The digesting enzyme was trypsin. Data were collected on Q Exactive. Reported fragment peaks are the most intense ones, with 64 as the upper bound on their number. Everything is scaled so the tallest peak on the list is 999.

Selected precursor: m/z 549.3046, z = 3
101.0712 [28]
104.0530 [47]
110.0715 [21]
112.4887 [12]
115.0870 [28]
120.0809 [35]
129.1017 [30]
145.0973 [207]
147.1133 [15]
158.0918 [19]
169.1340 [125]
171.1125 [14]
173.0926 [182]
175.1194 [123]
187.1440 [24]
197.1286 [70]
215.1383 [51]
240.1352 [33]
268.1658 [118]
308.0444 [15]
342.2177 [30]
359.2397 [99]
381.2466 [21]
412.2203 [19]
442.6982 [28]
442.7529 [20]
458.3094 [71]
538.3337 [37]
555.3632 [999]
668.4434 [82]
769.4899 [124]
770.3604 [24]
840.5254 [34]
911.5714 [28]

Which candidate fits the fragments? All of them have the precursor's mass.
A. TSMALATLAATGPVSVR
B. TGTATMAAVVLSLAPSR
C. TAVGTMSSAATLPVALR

The answer is C, TAVGTMSSAATLPVALR.

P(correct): 99%
Fragment matches: 175.1194 = y1 | 359.2397 = y3 | 458.3094 = y4 | 555.3632 = y5 | 668.4434 = y6 | 769.4899 = y7 | 840.5254 = y8 | 911.5714 = y9 | 173.0926 = b2 | 158.0918 = y1-NH3 | 342.2177 = y3-NH3 | 538.3337 = y5-NH3 | 412.2203 = b5-H2O | 145.0973 = a2 | 169.1340 = int. PV-CO | 171.1125 = int. AV | 187.1440 = int. TL-CO | 197.1286 = int. PV | 215.1383 = int. TL | 268.1658 = int. PVA | 104.0530 = M immonium